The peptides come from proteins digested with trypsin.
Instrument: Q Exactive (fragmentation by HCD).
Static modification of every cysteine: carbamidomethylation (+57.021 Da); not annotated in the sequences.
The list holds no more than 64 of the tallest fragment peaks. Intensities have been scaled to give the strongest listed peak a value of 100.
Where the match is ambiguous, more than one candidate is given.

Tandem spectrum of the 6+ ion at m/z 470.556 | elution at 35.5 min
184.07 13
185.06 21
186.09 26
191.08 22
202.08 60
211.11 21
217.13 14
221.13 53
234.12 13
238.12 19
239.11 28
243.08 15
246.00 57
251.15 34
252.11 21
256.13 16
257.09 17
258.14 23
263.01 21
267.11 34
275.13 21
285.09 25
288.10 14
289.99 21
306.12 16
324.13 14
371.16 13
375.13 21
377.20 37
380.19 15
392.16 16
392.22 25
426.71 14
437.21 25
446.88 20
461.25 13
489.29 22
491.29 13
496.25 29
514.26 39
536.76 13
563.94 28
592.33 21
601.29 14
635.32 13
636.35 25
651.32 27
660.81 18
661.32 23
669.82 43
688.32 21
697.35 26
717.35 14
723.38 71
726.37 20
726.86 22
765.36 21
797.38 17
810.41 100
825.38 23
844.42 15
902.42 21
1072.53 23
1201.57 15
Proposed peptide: NWEAGNTFTCSVLHEGLHNHHTEK 90%
Formula: C121H176N38O39S
Bond coverage: 9 of 23
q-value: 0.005
Observed mass: 2817.292 Da
Termini: one end was not made by the enzyme
Fragment ions: 258.14 = y2-18 | 306.12 = internal-HEG-18 | 324.13 = internal-HEG | 377.20 = y3 | 380.19 = internal-LHE | 437.21 = internal-LHEG | 446.88 = y11^3 | 496.25 = y4-18 | 514.26 = y4 | 536.76 = y9^2 | 601.29 = y10^2 | 651.32 = y5 | 660.81 = y11-18^2 | 661.32 = y11-17^2 | 669.82 = y11^2 | 717.35 = y12-18^2 | 726.37 = y12^2 | 726.86 = y12^2 isotope | 765.36 = y6 | 810.41 = y14-18^2 | 902.42 = y7 | 1072.53 = y9 | 1201.57 = y10